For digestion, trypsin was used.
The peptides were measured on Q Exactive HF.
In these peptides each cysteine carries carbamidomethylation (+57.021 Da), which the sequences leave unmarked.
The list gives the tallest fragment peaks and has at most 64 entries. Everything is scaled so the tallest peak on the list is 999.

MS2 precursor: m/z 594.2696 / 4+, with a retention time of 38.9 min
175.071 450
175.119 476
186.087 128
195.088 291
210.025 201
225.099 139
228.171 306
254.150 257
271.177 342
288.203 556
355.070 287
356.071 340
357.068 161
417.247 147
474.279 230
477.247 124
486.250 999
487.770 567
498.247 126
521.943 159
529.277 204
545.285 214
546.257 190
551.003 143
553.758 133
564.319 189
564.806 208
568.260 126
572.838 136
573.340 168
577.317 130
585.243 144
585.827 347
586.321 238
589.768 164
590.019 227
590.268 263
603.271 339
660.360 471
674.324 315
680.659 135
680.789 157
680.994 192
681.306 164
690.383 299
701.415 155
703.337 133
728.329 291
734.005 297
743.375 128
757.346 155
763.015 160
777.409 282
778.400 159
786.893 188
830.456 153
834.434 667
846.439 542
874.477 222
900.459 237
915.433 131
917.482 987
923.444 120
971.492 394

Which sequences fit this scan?
- SSCGHSWSGGKDR[Deamidated]HGSSSVELR: 90%

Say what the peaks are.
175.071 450 b2
175.119 476 y1
186.087 128 n/a
195.088 291 n/a
210.025 201 n/a
225.099 139 n/a
228.171 306 n/a
254.150 257 n/a
271.177 342 y2-NH3
288.203 556 y2
355.070 287 n/a
356.071 340 n/a
357.068 161 n/a
417.247 147 y3
474.279 230 n/a
477.247 124 y9-H2O 2+
486.250 999 y9 2+
487.770 567 n/a
498.247 126 n/a
521.943 159 n/a
529.277 204 n/a
545.285 214 n/a
546.257 190 n/a
551.003 143 n/a
553.758 133 n/a
564.319 189 n/a
564.806 208 n/a
568.260 126 n/a
572.838 136 n/a
573.340 168 n/a
577.317 130 n/a
585.243 144 n/a
585.827 347 n/a
586.321 238 y5-NH3
589.768 164 p-H2O 4+
590.019 227 p-NH3 4+
590.268 263 p-NH3 4+ M+1
603.271 339 n/a
660.360 471 n/a
674.324 315 n/a
680.659 135 y19 3+
680.789 157 n/a
680.994 192 y19 3+ M+1
681.306 164 n/a
690.383 299 y6
701.415 155 n/a
703.337 133 n/a
728.329 291 n/a
734.005 297 y20 3+
743.375 128 y14 2+
757.346 155 n/a
763.015 160 y21 3+
777.409 282 y7
778.400 159 n/a
786.893 188 y15 2+
830.456 153 n/a
834.434 667 y8
846.439 542 n/a
874.477 222 n/a
900.459 237 n/a
915.433 131 n/a
917.482 987 n/a
923.444 120 y17 2+
971.492 394 y9

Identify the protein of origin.
Filaggrin-2 (FLG2, Q5D862), residues 184 to 205.